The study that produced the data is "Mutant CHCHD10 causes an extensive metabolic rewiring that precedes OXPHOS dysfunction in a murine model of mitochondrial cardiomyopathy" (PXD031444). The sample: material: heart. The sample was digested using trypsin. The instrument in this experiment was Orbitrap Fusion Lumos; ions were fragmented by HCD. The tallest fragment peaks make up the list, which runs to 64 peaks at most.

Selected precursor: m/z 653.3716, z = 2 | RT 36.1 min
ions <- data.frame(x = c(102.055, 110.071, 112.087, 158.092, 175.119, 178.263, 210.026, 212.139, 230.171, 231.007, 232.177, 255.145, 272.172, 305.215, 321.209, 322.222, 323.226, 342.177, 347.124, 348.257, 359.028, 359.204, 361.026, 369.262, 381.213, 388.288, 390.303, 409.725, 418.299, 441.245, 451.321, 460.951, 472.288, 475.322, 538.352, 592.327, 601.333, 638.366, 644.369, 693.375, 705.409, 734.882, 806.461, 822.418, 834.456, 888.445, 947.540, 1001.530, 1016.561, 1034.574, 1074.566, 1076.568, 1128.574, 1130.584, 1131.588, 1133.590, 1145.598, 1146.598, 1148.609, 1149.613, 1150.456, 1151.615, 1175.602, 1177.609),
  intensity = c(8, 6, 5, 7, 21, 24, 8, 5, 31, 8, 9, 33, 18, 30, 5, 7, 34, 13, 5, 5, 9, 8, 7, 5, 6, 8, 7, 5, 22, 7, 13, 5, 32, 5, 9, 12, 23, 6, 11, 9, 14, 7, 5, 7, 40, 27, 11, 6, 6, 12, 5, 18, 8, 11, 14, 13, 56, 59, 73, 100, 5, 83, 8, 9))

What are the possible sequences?
#1 [TMTpro]-LGTEEISPR: 0.99

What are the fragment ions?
{"102.055": "imm E", "112.087": "imm R-NH3", "158.092": "y(1)-NH3", "175.119": "y(1)", "255.145": "y(2)-NH3", "272.172": "y(2)", "305.215": "whole tag", "342.177": "y(3)-NH3", "359.204": "y(3)", "390.303": "a(1)", "418.299": "b(1)", "472.288": "y(4)", "475.322": "b(2)", "601.333": "y(5)", "644.369": "precursor-H2O(2+)", "705.409": "b(4)", "806.461": "a(5)", "834.456": "b(5)", "888.445": "y(8)", "947.540": "b(6)", "1016.561": "b(7)-H2O", "1034.574": "b(7)"}